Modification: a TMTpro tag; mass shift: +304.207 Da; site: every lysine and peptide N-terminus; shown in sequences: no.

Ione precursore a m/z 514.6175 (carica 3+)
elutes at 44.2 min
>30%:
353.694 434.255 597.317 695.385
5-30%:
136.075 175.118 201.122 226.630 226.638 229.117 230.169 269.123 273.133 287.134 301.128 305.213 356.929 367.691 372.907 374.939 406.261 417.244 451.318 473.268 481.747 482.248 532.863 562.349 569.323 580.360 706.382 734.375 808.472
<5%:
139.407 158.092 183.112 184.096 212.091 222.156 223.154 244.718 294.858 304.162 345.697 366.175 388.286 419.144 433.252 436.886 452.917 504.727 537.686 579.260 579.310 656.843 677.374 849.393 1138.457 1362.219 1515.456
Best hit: EYHIDEK - high, 99%
Modifications: only the fixed ones
Chemical formula: C57[13C]14H110N12[15N]4O21
Calculated mass: 1540.8383 Da
Mass error: -4.9 ppm
Share of listed intensity explained: 62%
Bonds covered: 6 of 6
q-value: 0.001
Protein: UV excision repair protein RAD23 homolog A (Rad23a, P54726)
Organism: Mus musculus
Neutral mass: 1540.831 Da
Order not fixed by the main ion series: none
Annotated peaks:
136.075	Y immonium
201.122	internal ID-CO
229.117	internal ID
273.133	internal YH-CO
301.128	internal YH
305.213	tag ion
366.175	internal HID
367.691	b3^2
406.261	a1
434.255	b1
451.318	y1
473.268	y5^2
481.747	b5^2
482.248	b5^2 M+1
562.349	y2-H2O
569.323	a2
579.310	b2-H2O
580.360	y2
597.317	b2
677.374	y3-H2O
695.385	y3
706.382	a3
734.375	b3
808.472	y4

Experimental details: Organism: Mus musculus. The study examines age-related changes in protein solubility (the insoluble proteome) in mouse tibialis anterior muscle. Soluble and insoluble tissue fractions from mice of different ages were labelled with 18-plex TMT, pooled, and fractionated before LC-MS/MS. Conditions of this sample: material: tibialis anterior muscle; fraction: 54. Proteolysis: trypsin. Recorded with HCD fragmentation (instrument: Orbitrap Exploris 480).